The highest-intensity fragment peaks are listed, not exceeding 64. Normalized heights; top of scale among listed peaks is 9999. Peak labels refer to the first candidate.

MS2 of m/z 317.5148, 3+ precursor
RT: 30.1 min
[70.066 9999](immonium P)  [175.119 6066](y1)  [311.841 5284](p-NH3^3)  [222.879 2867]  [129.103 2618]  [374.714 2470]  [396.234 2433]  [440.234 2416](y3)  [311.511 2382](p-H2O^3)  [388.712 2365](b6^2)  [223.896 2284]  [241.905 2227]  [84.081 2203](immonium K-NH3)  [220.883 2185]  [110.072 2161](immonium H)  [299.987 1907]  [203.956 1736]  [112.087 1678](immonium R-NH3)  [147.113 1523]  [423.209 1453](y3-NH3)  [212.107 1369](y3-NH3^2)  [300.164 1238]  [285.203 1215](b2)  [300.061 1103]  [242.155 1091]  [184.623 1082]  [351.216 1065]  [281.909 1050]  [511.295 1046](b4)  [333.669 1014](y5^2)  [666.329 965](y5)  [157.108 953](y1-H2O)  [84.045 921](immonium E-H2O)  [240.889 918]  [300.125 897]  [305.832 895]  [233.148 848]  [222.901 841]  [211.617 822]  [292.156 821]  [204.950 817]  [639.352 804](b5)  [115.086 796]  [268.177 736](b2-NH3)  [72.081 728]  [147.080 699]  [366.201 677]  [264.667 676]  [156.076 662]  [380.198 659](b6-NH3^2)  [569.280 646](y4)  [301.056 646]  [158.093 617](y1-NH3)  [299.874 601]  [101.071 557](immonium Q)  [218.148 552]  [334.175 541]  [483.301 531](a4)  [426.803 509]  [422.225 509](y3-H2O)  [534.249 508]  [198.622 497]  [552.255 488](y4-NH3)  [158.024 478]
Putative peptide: RKPEQHR
P(correct): 0.99
Mods: none; Share of listed intensity explained: 53%; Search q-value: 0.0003; Source protein: Ubiquitin carboxyl-terminal hydrolase 11 (USP11, P51784); Precursor neutral mass: 949.523 Da

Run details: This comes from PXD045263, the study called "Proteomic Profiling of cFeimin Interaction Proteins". Source species: Homo sapiens. Conditions of this sample: strain: HSkMC; material: skeletal muscle cells; genotype: overexpression of Flag-tagged cFeimin; treatment: adenoviral infection; bait Flag-cFeimin; time: 48 h differentiation; extract: anti-Flag (DYKDDDK) agarose pull-down; fraction: gel region 75-150 kDa. The protein sample was treated with trypsin for digestion. Recorded with HCD fragmentation (instrument: Orbitrap Fusion).